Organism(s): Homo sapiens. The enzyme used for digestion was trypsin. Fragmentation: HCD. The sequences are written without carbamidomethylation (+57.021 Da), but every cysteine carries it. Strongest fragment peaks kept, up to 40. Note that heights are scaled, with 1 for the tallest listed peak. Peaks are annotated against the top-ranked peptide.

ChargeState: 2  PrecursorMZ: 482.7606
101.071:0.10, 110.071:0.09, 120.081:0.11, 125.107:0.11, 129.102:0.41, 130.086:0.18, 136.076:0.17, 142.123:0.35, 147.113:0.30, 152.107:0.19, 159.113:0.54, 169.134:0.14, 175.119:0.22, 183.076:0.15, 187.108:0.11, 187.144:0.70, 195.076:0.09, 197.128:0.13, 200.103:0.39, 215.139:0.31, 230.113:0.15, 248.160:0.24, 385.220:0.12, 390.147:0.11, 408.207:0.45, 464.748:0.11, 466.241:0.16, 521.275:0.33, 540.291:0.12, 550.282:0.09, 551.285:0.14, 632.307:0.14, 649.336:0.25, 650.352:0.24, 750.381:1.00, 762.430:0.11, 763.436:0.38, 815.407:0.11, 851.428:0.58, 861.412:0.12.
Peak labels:
750.381: y6
187.144: a2
851.428: y7
129.102: y1-H2O
521.275: y4
215.139: b2
147.113: y1
649.336: y5
248.160: y2
130.086: y1-NH3
230.113: internal TQ
632.307: y5-NH3
197.128: b2-H2O
390.147: internal TQC
101.071: immonium Q
ID: LTTQCLTK [99%]
Precursor mass error: +0.8 ppm; Explained intensity: 51%; Protein match: Coiled-coil domain-containing protein 40 (CCDC40, Q4G0X9); Species: Homo sapiens; Observed mass: 963.507 Da; Order not fixed by the main ion series: C5-L6